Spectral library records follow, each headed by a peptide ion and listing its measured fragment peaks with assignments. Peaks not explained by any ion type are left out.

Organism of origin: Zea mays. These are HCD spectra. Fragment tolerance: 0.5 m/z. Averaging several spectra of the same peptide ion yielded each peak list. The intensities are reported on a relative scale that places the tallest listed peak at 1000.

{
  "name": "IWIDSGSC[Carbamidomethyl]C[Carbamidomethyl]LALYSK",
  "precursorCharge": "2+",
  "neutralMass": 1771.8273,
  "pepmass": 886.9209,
  "mzs": [300.2,272.2,1360.7,1473.7,1361.7,397.2,234.2,159.1,510.4,1474.8,1245.6,1246.6,1158.6,581.4,147.2,136.1,130.2,398.3,1159.6,1014.6,854.6,1101.6],
  "intensities": [1000,843,416,393,384,355,297,291,248,242,226,211,198,189,168,151,135,130,130,117,108,106],
  "assignment": ["b(2)","a(2)","y(12)","y(13)","y(12) iso1","y(3)","y(2)","immonium W","y(4) or b(4)-H2O","y(13) iso1","y(11)","y(11) iso1","y(10)","y(5)","y(1)","immonium Y","y(1)-NH3","y(3) iso1","y(10) iso1","y(8)","y(7)","y(9)"]
}
Probability correct: 0.99

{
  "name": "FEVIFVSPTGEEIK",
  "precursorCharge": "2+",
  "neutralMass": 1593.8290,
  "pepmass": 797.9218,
  "mzs": [277.2,860.5,1106.7,376.3,959.6,1107.6,1219.7,861.5,960.6,1220.7,601.4,575.4,489.4,461.4,1318.8,636.4,1319.8,472.3,518.3,843.5],
  "intensities": [1000,655,577,512,378,263,234,218,175,131,111,92,81,62,62,42,38,35,34,29],
  "assignment": ["b(2)","y(8)","y(10)","b(3)","y(9)","y(10) iso1","y(11)","y(8) iso1","y(9) iso1","y(11) iso1","y(11)-H2O++","y(5)","b(4)","a(4)","y(12)","b(5)","y(12) iso1","b(4)-NH3","y(4)","y(8)-NH3"]
}
Probability correct: 0.99